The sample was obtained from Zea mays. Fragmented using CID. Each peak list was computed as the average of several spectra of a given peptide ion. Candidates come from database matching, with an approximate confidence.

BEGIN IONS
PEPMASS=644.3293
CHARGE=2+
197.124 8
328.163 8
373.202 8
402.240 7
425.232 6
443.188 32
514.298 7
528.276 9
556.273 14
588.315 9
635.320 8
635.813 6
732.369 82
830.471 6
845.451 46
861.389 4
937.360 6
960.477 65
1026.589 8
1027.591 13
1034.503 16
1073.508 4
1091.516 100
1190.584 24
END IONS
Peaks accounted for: y3 +NIR 402.240, y4 +W 588.315, y6 +SG 732.369, y7 +L 845.451, y8 +D 960.477, y9 +M 1091.516, y10 +V 1190.584, b2 +PV 197.124, b3 +M 328.163, b4 +D 443.188, b5 +L 556.273, y9-H2O 1073.508, a5 528.276, prec-H2O^2 635.320, prec-NH3^2 635.813
Proposed sequence: PVMDLSGWNIR, firm, 99%
Mods: none
Molecular formula: C57H90N16O16S
Monoisotopic mass: 1286.6441 Da
Intensity explained: 85%
Backbone bonds with an ion: 7 of 10
Stretches of unproven order: S6-G7, N9-R11